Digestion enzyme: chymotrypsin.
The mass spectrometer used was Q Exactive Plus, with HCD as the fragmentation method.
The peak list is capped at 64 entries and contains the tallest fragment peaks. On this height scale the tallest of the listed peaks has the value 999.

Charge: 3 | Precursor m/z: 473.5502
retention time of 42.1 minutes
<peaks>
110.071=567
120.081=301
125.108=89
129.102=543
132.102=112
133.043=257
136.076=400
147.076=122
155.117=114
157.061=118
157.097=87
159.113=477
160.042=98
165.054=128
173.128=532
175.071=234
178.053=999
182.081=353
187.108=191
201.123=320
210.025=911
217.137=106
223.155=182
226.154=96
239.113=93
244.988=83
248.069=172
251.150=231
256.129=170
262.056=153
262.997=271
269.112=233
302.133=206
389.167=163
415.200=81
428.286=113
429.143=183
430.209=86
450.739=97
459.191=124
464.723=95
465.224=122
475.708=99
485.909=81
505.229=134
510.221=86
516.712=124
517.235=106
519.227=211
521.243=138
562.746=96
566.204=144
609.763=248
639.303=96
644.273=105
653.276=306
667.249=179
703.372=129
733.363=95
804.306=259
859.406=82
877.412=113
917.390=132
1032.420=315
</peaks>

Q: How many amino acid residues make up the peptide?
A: Length: 12 residues.

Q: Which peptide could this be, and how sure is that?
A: LSSVDLHTHC[+57.0215]SY (99%)

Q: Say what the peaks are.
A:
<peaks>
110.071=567 Imm-H
120.081=301 ?
125.108=89 ?
129.102=543 ?
132.102=112 ?
133.043=257 Imm-C(cam)
136.076=400 Imm-Y
147.076=122 ?
155.117=114 ?
157.061=118 ?
157.097=87 ?
159.113=477 ?
160.042=98 ?
165.054=128 ?
173.128=532 a2
175.071=234 ?
178.053=999 ?
182.081=353 y1
187.108=191 ?
201.123=320 b2
210.025=911 ?
217.137=106 ?
223.155=182 ?
226.154=96 ?
239.113=93 ?
244.988=83 ?
248.069=172 ?
251.150=231 ?
256.129=170 ?
262.056=153 ?
262.997=271 ?
269.112=233 y2
302.133=206 internal-SVD
389.167=163 internal-SSVD
415.200=81 ?
428.286=113 ?
429.143=183 y3
430.209=86 ?
450.739=97 ?
459.191=124 ?
464.723=95 ?
465.224=122 ?
475.708=99 ?
485.909=81 ?
505.229=134 ?
510.221=86 ?
516.712=124 y8++
517.235=106 ?
519.227=211 ?
521.243=138 ?
562.746=96 ?
566.204=144 y4
609.763=248 y10++
639.303=96 ?
644.273=105 y11-H2O++
653.276=306 y11++
667.249=179 y5
703.372=129 ?
733.363=95 ?
804.306=259 y6
859.406=82 ?
877.412=113 ?
917.390=132 y7
1032.420=315 y8
</peaks>

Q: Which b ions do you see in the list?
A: b2.